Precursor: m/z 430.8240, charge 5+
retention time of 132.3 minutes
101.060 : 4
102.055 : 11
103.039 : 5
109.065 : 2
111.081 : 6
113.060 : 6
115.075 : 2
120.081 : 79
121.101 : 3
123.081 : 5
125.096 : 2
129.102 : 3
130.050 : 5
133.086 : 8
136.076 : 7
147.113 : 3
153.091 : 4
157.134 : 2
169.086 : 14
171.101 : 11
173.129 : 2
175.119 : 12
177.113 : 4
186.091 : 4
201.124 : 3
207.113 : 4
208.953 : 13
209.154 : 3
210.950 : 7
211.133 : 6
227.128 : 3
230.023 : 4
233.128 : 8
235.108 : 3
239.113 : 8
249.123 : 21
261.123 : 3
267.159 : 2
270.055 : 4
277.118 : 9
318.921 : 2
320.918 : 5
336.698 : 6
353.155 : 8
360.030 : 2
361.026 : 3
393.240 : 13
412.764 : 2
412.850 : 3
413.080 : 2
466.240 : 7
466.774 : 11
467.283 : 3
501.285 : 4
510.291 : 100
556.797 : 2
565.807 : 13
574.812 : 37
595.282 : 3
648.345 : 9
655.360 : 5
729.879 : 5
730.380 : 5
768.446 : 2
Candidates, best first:
1) THNLEPYFESFINNLRR: 99%
Formula: C97H144N28O28; Monoisotopic mass: 2149.0705 Da; Precursor error: +6.1 ppm; Intensity explained: 70%; Bonds covered: 12 of 16; Species: Homo sapiens; Observed mass: 2149.084 Da; Stretches of unproven order: T1-H2, N13-R16
Assigned peaks: 102.055: imm(E) | 120.081: imm(F) | 136.076: imm(Y) | 175.119: y1 | 207.113: int(SF-CO) | 233.128: int(PY-CO) | 235.108: int(SF) | 239.113: b2 | 249.123: int(FE-CO) | 261.123: int(PY) | 277.118: int(FE) | 336.698: y5^2 | 353.155: b3 | 393.240: y6^2 | 466.240: b4 | 466.774: y7^2 | 501.285: y8-H2O^2 | 510.291: y8^2 | 565.807: y9-H2O^2 | 574.812: y9^2 | 595.282: b5 | 648.345: y10^2 | 655.360: y5-NH3 | 729.879: y11^2 | 730.380: y11^2 13C | 768.446: y6-NH3

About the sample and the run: The specimen is from Homo sapiens. Digest: trypsin. Precursor fragmentation: HCD.